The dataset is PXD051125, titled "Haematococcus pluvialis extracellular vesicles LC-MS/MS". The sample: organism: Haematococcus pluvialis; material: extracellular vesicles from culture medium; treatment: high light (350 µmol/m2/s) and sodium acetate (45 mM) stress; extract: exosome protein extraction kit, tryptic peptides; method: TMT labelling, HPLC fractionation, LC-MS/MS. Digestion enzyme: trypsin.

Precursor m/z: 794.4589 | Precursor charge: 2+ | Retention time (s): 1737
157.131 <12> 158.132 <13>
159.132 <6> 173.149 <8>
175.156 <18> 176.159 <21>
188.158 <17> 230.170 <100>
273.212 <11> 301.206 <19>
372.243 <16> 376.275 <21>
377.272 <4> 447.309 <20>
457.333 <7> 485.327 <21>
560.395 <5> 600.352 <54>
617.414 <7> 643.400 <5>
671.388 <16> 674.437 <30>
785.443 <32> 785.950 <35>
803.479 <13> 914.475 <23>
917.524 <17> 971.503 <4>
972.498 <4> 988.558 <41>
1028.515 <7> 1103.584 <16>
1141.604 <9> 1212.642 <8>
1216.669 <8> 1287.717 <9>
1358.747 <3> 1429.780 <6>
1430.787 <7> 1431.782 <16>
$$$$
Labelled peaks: tag ion (230.170) | a1 (273.212) | b1 (301.206) | b2 (372.243) | y1 (376.275) | y2 (447.309) | a3 (457.333) | b3 (485.327) | y3 (560.395) | b4 (600.352) | y4 (617.414) | a5 (643.400) | b5 (671.388) | y5 (674.437) | prec-NH3++ (785.950) | y6 (803.479) | b7 (914.475) | y7 (917.524) | b8 (971.503) | b8 isotope (972.498) | y8 (988.558) | b9 (1028.515) | y9 (1103.584) | b10 (1141.604) | b11 (1212.642) | y10 (1216.669) | y11 (1287.717)
Top hit: (+229.16)-AAIDANEGGLAK(+229.16), confident
Formula: C63[13C]8H120N16[15N]2O22
Calculated monoisotopic mass: 1586.9034 Da
Share of listed intensity explained: 76%
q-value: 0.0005